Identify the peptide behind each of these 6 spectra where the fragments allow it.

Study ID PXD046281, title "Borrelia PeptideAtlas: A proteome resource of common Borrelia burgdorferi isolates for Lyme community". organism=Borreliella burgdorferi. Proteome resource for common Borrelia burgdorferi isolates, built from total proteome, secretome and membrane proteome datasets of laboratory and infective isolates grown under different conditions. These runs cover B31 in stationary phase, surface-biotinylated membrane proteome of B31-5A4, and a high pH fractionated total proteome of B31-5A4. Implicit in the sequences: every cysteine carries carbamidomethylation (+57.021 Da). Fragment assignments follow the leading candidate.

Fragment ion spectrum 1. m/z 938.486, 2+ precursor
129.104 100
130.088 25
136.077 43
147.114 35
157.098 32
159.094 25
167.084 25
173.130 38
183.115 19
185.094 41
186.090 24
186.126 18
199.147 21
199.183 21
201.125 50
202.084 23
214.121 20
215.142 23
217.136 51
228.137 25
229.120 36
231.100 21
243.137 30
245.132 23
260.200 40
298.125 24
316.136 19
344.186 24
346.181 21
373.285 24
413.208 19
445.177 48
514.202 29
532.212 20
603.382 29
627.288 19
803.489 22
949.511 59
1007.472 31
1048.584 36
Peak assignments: no assignments
Peptide candidates: not identified

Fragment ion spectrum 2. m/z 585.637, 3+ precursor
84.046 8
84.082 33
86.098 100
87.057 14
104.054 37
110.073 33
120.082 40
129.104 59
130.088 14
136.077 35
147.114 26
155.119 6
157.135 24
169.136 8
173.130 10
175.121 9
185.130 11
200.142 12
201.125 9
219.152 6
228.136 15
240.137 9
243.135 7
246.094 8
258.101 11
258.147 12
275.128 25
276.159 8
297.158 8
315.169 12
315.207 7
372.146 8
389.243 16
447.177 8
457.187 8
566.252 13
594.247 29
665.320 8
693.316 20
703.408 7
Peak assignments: y1 at 147.114; y2 at 276.159; y3 at 389.243; y6 at 703.408; b2 at 275.128; b4 at 447.177; b5 at 594.247; b6 at 693.316; y1-H2O at 129.104; y1-NH3 at 130.088; y2-H2O at 258.147; b3-H2O at 372.146; a5 at 566.252; a6 at 665.320; SI-CO internal at 173.130; NL-CO internal at 200.142; SI internal at 201.125; NL internal at 228.136; LE internal at 243.135; MN internal at 246.094; LNS-H2O internal at 297.158; LNS internal at 315.169; HN[+0.9840]GF internal at 457.187; immonium E-H2O at 84.046; immonium K-NH3 at 84.082; immonium L/I at 86.098; immonium N at 87.057; immonium M at 104.054; immonium H at 110.073; immonium F at 120.082
Peptide candidates:
  HHN[+0.9840]GFVMNLNSILEK selected as M+1	95%
  HHN[+0.9840]GFVMN[+0.9840]LNSILEK	5%
Formula: C77H120N22O23S
Share of listed intensity explained: 83%
Order not shown by the fragments: N3-G4, M7-L9, N10-I12

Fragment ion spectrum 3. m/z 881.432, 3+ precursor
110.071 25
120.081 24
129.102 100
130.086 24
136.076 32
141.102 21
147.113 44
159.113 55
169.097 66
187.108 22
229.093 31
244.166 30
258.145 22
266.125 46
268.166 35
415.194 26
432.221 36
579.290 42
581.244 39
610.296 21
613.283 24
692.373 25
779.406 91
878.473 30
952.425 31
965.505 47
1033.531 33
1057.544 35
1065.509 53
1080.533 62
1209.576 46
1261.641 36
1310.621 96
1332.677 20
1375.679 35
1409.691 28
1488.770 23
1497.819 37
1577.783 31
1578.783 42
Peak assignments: y1 at 147.113; y4 at 432.221; y5 at 579.290; y6 at 692.373; y7 at 779.406; y8 at 878.473; y9 at 965.505; y10 at 1080.533; y11 at 1209.576; y12 at 1310.621; y13 at 1409.691; y15 at 1577.783; y1-H2O at 129.102; y1-NH3 at 130.086; y4-NH3 at 415.194; PA-CO internal at 141.102; SV-CO internal at 159.113; PA internal at 169.097; SV internal at 187.108; HQ internal at 266.125; PAV internal at 268.166; PAVTED internal at 613.283; immonium H at 110.071; immonium F at 120.081; y15 13C at 1578.783
Peptide candidates:
  [+42.0106]-SHQN[+0.9840]AKQDLPAVTEDSVSLFNGNK	75%
  [+42.0106]-SHQ[+0.9840]NAKQDLPAVTEDSVSLFNGNK	20%

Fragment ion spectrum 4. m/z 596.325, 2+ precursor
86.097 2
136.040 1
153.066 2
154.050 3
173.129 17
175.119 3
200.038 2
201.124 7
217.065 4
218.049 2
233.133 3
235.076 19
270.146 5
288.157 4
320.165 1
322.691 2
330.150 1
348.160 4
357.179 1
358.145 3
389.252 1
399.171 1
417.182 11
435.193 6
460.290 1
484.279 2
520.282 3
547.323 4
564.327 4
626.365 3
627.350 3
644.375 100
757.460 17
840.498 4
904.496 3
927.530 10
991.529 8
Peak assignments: y1 at 175.119; y3 at 389.252; y4 at 460.290; y5 at 547.323; y6 at 644.375; y6^2 at 322.691; y7 at 757.460; y8 at 904.496; y9 at 991.529; b2 at 201.124; b3 at 288.157; b4 at 435.193; y6-H2O at 626.365; y6-NH3 at 627.350; y8-CH4SO at 840.498; y9-CH4SO at 927.530; b3-H2O at 270.146; b4-H2O at 417.182; b5-CH4SO at 484.279; a2 at 173.129; parent-CH4SO^2 at 564.327; SM[+15.9949]-H2O internal at 217.065; SM[+15.9949] internal at 235.076; LSM[+15.9949]-H2O internal at 330.150; LSM[+15.9949] internal at 348.160; PSAT internal at 357.179; immonium L/I at 86.097
Peptide candidates:
  SLSM[+15.9949]IPSATLR	99%
Formula: C50H90N14O17S
Share of listed intensity explained: 92%
Order not shown by the fragments: S1-L2, T9-L10

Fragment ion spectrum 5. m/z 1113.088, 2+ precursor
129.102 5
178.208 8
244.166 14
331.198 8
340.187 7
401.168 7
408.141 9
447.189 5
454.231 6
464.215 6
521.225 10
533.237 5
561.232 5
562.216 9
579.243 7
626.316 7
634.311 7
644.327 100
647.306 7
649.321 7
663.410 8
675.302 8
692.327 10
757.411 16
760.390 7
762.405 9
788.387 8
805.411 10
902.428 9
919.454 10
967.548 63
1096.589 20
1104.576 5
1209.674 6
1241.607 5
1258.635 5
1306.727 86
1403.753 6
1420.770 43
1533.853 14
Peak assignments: no assignments
Peptide candidates: no confident match

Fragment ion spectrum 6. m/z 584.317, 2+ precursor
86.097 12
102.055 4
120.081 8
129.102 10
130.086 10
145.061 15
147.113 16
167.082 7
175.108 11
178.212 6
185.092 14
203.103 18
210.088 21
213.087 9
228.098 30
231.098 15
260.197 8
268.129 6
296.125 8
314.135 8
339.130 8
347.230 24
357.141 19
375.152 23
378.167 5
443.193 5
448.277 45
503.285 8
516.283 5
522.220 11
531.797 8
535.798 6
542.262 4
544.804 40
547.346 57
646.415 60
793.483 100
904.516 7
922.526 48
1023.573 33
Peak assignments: y1 at 147.113; y2 at 260.197; y3 at 347.230; y4 at 448.277; y5 at 547.346; y6 at 646.415; y7 at 793.483; y8 at 922.526; y9 at 1023.573; y1-H2O at 129.102; y1-NH3 at 130.086; y8-H2O at 904.516; y9-H2O^2 at 503.285; TE-CO internal at 203.103; TE-H2O internal at 213.087; TE internal at 231.098; TEF internal at 378.167; immonium L/I at 86.097; immonium E at 102.055; immonium F at 120.081
Peptide candidates:
  [+42.0106]-TTEFVVTSLK selected as M+1	90%
Formula: C53H87N11O18
Share of listed intensity explained: 66%
Order not shown by the fragments: none